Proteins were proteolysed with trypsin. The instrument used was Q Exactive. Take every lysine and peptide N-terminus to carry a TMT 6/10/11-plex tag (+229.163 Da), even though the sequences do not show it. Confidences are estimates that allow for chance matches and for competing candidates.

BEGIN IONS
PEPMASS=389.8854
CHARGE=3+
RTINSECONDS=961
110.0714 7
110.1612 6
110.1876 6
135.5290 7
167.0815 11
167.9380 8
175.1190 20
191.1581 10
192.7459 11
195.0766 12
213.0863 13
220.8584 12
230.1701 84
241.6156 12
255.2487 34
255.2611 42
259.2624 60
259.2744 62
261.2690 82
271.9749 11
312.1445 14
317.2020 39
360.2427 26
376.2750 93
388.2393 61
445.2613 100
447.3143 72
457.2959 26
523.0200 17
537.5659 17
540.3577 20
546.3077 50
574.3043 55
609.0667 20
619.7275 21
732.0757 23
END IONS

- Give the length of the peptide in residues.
  It contains 7 residues.

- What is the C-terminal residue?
  K, that is, lysine.

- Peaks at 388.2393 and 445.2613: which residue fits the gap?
  The gap equals 57.0220 and corresponds to glycine (G), which has a residue mass of 57.0215.

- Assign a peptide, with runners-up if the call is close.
  SAGEM(ox)AK
Confidence in the match: 99%
Lower-ranked matches: -

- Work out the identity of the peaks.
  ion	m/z
y1	376.2750
y2	447.3143
b1	317.2020
b2	388.2393
b3	445.2613
b4	574.3043
a2	360.2427
a4	546.3077
intact tag	230.1701

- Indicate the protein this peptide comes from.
  Uncharacterized protein (KIW84_015425, A0A9D5BQR4, Pisum sativum), residues 282 to 288; it is shared, with other genes numbering 1.

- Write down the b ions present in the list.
  b1, b2, b3 and b4.

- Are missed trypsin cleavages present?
  None were missed.